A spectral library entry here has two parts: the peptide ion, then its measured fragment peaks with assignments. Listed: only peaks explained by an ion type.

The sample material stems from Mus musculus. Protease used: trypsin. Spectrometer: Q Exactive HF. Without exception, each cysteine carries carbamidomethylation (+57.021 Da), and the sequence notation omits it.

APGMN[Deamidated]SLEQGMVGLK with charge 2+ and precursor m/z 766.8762
129.102 (I=35.9) (y1-H2O);
130.086 (I=22.2) (y1-NH3);
141.102 (I=42.9) (a2);
143.118 (I=54.2) (internal-GL-CO);
147.113 (I=32.2) (y1);
155.081 (I=36.3) (internal-PG);
169.097 (I=34.8) (b2);
171.112 (I=47.3) (internal-GL);
226.118 (I=62.7) (b3);
317.217 (I=48.2) (y3);
329.163 (I=22.3) (a4);
357.158 (I=21.2) (b4);
401.147 (I=23.4) (internal-PGMN[Deamidated]);
472.184 (I=32.9) (b5);
604.348 (I=11.6) (y6);
654.317 (I=12.8) (y12^2);
731.356 (I=100.0) (y14^2);
732.402 (I=12.4) (y7);
861.445 (I=26.6) (y8);
974.526 (I=23.2) (y9);
1061.563 (I=63.2) (y10);
1176.591 (I=89.0) (y11);
1364.650 (I=41.7) (y13)
Estimated confidence: very strong